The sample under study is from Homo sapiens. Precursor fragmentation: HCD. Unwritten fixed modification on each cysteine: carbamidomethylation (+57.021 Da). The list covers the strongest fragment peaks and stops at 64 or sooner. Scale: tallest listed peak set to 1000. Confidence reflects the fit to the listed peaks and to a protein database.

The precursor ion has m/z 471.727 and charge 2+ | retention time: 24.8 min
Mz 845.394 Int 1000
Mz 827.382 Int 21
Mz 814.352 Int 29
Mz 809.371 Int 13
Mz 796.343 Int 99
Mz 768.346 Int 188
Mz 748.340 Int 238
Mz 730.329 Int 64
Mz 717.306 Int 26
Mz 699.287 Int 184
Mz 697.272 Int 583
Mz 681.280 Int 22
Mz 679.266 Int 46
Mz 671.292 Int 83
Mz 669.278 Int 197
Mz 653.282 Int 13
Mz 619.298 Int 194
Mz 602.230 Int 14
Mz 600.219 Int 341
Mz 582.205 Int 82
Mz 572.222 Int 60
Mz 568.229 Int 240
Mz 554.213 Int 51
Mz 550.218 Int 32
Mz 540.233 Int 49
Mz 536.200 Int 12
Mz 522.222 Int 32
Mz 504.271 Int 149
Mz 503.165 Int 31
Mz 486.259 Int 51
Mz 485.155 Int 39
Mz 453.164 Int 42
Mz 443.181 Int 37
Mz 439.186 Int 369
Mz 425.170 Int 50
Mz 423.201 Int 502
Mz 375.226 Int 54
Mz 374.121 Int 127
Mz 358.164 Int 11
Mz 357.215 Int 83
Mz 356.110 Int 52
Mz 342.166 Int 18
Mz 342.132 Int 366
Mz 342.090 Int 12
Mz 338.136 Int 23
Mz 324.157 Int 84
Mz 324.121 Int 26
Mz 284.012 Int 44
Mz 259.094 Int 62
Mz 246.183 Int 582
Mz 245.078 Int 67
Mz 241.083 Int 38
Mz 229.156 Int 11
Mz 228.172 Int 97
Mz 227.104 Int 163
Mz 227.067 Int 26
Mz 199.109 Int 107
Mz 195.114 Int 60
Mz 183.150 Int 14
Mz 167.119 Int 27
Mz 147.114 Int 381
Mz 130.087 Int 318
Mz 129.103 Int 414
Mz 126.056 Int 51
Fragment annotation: y7 = 845.394, b6 = 697.272, y2 = 246.183, y7++ = 423.201, y1-H2O = 129.103, y1 = 147.114, b4 = 439.186, internal-PED = 342.132, internal-PEDEE = 600.219, y1-NH3 = 130.087, b5 = 568.229, y6 = 748.340, a6 = 669.278, y5 = 619.298, a7 = 768.346, internal-PEDEEV = 699.287, internal-PE = 227.104, y4 = 504.271, internal-EDE = 374.121, internal-PE-CO = 199.109, b7 = 796.343, y2-H2O = 228.172, b3 = 324.157, y3-H2O = 357.215, internal-ED = 245.078, y6-H2O = 730.329, internal-EE = 259.094, b2 = 195.114, y3 = 375.226, internal-EDE-H2O = 356.110, y4-H2O = 486.259, a5 = 540.233, b6-H2O = 679.266, internal-EE-H2O = 241.083, b5-H2O = 550.218, internal-EDEE = 503.165, a2 = 167.119, internal-PED-H2O = 324.121, internal-ED-H2O = 227.067, y7-H2O = 827.382, internal-EEV = 358.164, y2-NH3 = 229.156
Sequence: PPEDEEVK
Conf.: firm
Mods: none
Formula: C40H63N9O17
Calculated mass: 941.4342 Da
Share of listed intensity explained: 91%
Backbone bonds with an ion: 7 of 7
From protein: SURP and G-patch domain-containing protein 1 (SUGP1, Q8IWZ8)
Observed mass: 941.439 Da
Order taken from the database: none